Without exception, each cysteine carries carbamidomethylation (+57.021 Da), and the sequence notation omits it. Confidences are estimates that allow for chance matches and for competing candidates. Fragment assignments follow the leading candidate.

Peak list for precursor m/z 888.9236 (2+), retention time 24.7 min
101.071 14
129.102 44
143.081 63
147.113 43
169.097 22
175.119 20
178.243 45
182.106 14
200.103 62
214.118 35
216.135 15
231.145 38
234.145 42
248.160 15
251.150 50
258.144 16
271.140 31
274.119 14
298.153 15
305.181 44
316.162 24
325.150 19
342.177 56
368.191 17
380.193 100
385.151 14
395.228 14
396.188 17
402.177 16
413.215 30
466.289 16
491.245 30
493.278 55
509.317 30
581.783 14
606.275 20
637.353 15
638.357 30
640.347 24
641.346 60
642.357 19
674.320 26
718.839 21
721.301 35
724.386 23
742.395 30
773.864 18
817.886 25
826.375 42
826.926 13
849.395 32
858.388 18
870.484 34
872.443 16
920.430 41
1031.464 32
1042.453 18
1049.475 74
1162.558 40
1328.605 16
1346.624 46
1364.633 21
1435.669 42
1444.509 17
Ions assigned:
* 101.071 = imm Q
* 129.102 = y1-H2O
* 143.081 = b2
* 147.113 = y1
* 200.103 = internal AQ
* 214.118 = b3
* 216.135 = y2-H2O
* 234.145 = y2
* 271.140 = internal AAQ
* 274.119 = internal AW(+15.99)
* 305.181 = y3
* 325.150 = b4-NH3
* 342.177 = b4
* 396.188 = b5-NH3
* 402.177 = internal QAW(+15.99)
* 413.215 = b5
* 491.245 = y5
* 581.783 = y11++
* 606.275 = y6
* 721.301 = y7
* 817.886 = y15++
* 849.395 = y8
* 920.430 = y9
* 1031.464 = y10-H2O
* 1049.475 = y10
* 1162.558 = y11
* 1346.624 = y12-H2O
* 1364.633 = y12
* 1435.669 = y13
Candidate: AAAQAW(+15.99)IEAKDDADASK [0.90]
Mods: oxidation on W6
Formula: C75H117N21O29
Mass error: +0.0 ppm
Bonds covered: 14 of 16
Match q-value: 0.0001
Species: Prevotella intermedia

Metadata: The sample was prepared from Prevotella intermedia ATCC 25611 = DSM 20706. Conditions of this sample: strain: ATCC 25611; medium: brain-heart infusion and tryptic soy broth with hemin, vitamin K and cysteine; time: 24 h growth. Digestion of the proteins employed trypsin. Spectrometer: Orbitrap Fusion Lumos.